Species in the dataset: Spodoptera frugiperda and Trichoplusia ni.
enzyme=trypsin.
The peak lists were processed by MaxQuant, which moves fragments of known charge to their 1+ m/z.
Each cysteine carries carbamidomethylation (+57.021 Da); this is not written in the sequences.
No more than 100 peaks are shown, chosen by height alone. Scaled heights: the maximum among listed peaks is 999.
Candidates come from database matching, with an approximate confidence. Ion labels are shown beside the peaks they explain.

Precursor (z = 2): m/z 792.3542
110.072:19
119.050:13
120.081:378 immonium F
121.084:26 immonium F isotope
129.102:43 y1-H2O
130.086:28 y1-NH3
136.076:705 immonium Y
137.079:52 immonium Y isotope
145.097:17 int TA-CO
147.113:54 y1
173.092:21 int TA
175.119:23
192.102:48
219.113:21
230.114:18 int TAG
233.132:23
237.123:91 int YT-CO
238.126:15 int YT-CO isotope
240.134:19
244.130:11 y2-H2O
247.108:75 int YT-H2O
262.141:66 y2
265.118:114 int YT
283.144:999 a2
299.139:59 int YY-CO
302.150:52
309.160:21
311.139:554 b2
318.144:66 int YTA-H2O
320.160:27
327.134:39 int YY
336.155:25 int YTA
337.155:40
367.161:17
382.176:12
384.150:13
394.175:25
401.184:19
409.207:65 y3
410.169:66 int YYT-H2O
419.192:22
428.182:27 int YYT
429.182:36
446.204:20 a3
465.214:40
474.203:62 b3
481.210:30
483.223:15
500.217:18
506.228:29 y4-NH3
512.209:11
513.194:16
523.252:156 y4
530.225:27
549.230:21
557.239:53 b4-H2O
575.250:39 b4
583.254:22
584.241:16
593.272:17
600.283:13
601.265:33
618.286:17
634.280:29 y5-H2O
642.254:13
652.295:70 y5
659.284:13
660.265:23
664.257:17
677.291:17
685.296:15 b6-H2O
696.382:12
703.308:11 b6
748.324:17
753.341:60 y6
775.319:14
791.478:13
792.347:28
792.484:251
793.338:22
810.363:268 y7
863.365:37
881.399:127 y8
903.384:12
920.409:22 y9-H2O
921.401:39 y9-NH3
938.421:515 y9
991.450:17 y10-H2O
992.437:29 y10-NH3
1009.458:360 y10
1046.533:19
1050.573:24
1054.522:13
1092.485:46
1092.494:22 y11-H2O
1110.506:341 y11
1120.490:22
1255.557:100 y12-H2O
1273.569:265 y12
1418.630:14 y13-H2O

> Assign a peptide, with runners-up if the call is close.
{"FYYTAGAGTENFDK": 0.99}

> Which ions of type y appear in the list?
y1, y2, y3, y4, y5, y6, y7, y8, y9, y10, y11 and y12.